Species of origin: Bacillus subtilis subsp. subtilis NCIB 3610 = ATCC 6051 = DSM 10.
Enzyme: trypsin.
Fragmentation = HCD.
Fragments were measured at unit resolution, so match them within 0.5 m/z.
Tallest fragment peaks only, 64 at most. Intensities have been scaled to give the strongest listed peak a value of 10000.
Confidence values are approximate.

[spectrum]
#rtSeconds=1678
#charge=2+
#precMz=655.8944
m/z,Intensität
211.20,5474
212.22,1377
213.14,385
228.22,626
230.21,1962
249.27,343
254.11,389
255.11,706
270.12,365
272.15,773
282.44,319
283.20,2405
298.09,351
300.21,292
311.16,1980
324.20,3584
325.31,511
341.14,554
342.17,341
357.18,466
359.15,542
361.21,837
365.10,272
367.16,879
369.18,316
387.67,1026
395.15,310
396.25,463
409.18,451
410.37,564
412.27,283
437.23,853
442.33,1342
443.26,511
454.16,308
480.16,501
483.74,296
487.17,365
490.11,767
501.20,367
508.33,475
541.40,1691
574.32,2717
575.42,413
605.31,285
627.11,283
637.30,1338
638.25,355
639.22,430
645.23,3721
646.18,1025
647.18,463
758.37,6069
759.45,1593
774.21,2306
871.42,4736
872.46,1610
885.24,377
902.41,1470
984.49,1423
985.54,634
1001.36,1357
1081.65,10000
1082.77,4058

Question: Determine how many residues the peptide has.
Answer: The peptide has 12 residues.

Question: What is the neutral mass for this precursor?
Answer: Using (m/z − 1.00728) × 2, the mass is 1309.774 Da.

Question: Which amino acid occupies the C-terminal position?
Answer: Arginine (R)

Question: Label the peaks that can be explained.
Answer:
ion	m/z
y2 +PR	272.15
y3 +S	359.15
y4 +Q	487.17
y5 +S	574.32
y6 +A	645.23
y7 +L	758.37
y8 +I	871.42
y9 +L	984.49
y10 +P	1081.65
y10++	541.40
y11++ +K	605.31
b2 +TK	230.21
y2-H2O	254.11
y2-NH3	255.11
y3-H2O	341.14
a4	412.27
y5 iso1	575.42
y6 iso1	646.18
y7 iso1	759.45
y8 iso1	872.46
y9 iso1	985.54
y10 iso1	1082.77

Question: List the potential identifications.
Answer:
* TKPLILASQSPR	very high, 99%